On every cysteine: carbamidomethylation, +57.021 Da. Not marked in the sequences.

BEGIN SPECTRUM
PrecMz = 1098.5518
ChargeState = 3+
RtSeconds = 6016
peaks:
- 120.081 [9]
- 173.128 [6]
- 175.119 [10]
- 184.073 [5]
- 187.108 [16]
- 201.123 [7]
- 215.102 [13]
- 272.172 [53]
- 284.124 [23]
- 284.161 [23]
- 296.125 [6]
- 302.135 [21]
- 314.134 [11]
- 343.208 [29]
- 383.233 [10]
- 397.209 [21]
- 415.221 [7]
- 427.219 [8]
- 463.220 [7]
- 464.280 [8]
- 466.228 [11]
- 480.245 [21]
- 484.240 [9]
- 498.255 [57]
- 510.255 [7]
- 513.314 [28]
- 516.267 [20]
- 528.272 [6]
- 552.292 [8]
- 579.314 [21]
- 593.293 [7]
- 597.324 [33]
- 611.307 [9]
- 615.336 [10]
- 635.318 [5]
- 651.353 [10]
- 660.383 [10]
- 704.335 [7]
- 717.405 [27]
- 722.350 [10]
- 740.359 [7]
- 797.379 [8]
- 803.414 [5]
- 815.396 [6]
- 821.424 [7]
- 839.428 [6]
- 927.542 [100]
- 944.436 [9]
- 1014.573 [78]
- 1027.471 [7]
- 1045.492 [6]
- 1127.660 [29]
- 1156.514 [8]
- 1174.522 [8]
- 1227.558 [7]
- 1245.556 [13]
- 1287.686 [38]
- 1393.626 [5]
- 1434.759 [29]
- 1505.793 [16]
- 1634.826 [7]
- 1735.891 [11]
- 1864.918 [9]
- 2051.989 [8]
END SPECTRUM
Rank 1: DVSLTVPDTITTWETEAFCLSPLGFGLAPR, 0.99
Calculated mass: 3292.6326 Da
Backbone bonds with an ion: 20 of 29
Neutral mass: 3292.634 Da
Order not fixed by the main ion series: D1-V2, P7-W13, P22-L23, G26-L27
Explained peaks: 175.119 (y(1)) | 272.172 (y(2)) | 343.208 (y(3)) | 513.314 (y(5)) | 660.383 (y(6)) | 717.405 (y(7)) | 927.542 (y(9)) | 1014.573 (y(10)) | 1127.660 (y(11)) | 1287.686 (y(12)) | 1434.759 (y(13)) | 1505.793 (y(14)) | 1634.826 (y(15)) | 1735.891 (y(16)) | 1864.918 (y(17)) | 215.102 (b(2)) | 302.135 (b(3)) | 415.221 (b(4)) | 516.267 (b(5)) | 615.336 (b(6)) | 284.124 (b(3)-H2O) | 397.209 (b(4)-H2O) | 498.255 (b(5)-H2O) | 597.324 (b(6)-H2O) | 187.108 (a(2)) | 173.128 (SL-CO internal) | 201.123 (SL internal) | 296.125 (PDT-H2O internal) | 314.134 (PDT internal) | 427.219 (PDTI internal) | 120.081 (immonium F)

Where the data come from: Sample organism: Dicentrarchus labrax. Experimental condition: material: blood serum. The protease here was trypsin. Spectra were acquired on Orbitrap Exploris 480.